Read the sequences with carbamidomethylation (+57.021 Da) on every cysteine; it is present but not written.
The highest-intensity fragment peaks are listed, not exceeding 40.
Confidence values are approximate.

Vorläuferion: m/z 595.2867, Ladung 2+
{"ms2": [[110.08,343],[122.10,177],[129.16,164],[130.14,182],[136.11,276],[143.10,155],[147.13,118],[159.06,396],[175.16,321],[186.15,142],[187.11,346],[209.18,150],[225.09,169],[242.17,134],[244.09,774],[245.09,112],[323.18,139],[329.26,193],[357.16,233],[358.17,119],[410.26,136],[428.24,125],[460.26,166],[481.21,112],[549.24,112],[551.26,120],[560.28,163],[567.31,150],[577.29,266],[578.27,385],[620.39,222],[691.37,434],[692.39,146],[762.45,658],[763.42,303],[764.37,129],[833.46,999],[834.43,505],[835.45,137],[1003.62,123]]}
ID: DAGLAAACGLDR
Assignment confidence: 99%
Modifications: only the fixed ones; Share of listed intensity explained: 62%; Bonds covered: 8 of 11; Source protein: RNA pseudouridylate synthase protein, putative (Tb09.160.5220, Q38EM9); Precursor neutral mass: 1188.559 Da
Fragment annotation:
mz,ion
159.06,a2
175.16,y1
187.11,b2
244.09,b3
329.26,a4
357.16,b4
410.26,b5-H2O
428.24,b5
460.26,y4
481.21,b6-H2O
620.39,y5
691.37,y6
692.39,y6 isotope
762.45,y7
763.42,y7 isotope
833.46,y8
834.43,y8 isotope
1003.62,y10

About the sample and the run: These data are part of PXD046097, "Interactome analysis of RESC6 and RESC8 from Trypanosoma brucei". The sample comes from Trypanosoma brucei. Sample details: strain: procyclic form 29-13; material: mitochondrial extract; extract: streptavidin pulldown of biotinylated proteins; genotype: RESC6-TurboID, RESC14 RNAi. For digestion, trypsin was used. Spectra were recorded on Orbitrap Fusion Lumos using HCD fragmentation. Fragment m/z values are accurate only to about 0.5.